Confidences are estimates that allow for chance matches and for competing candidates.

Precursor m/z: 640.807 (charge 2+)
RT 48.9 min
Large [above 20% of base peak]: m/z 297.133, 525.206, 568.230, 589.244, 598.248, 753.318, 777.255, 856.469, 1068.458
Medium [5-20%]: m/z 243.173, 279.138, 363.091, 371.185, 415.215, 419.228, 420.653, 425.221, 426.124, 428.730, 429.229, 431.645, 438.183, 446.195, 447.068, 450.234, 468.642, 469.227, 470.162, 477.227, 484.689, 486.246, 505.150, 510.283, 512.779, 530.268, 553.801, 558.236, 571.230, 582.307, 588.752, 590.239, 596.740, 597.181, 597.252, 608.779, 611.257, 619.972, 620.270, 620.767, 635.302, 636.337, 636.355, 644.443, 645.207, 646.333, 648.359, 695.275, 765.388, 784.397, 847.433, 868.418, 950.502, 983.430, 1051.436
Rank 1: IVSDLIDSC[+57.0215]MK
Confidence: near certain
Formula: C53H93N13O19S2 | Calculated mass: 1279.6152 Da | Share of listed intensity explained: 23% | Bond coverage: 5 of 10 | Order taken from the database: I1-V2, S3-D4, I6-D7, C9-K11
Interpreted peaks:
363.09	internal DSC[+57.0215]
415.22	b4
429.23	internal SDLI
438.18	y3
510.28	b5-H2O
525.21	y4
753.32	y6
1051.44	y9-NH3
1068.46	y9

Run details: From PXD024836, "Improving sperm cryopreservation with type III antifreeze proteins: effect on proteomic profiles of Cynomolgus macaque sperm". Conditions of this sample: organism: Macaca fascicularis; material: sperm. Digestion: trypsin. The peptides were measured on timsTOF Pro.